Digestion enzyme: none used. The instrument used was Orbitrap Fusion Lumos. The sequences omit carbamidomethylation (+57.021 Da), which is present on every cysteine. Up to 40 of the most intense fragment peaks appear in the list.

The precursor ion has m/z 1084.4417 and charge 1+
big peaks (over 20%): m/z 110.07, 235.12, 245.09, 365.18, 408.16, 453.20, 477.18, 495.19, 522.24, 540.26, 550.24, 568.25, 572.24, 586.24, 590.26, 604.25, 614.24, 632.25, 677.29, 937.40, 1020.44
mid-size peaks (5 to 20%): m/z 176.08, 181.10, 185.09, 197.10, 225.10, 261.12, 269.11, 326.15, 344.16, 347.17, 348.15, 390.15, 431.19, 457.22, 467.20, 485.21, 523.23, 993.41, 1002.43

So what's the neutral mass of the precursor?
Result 1083.434 Da; calc: (m/z − 1.00728) × 1.

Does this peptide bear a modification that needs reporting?
Yes, this peptide carries oxidation on M1.

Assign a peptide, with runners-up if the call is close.
M[Oxidation]PYSHPSSY
ID confidence: very strong

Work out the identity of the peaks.
1020.44 (p-64); 568.25 (b_5-64); 453.20 (y_4); 604.25 (a_5); 110.07 (immonium H); 572.24 (y_5-18); 632.25 (b_5); 408.16 (b_3); 614.24 (b_5-18); 495.19 (b_4); 937.40 (y_8); 590.26 (y_5); 677.29 (y_6); 245.09 (b_2); 477.18 (b_4-18); 431.19 (b_4-64); 344.16 (b_3-64); 485.21 (internal-PYSH); 181.10 (b_2-64); 269.11 (y_2); 348.15 (internal-PYS)

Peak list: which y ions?
y2, y4, y5, y6 and y8.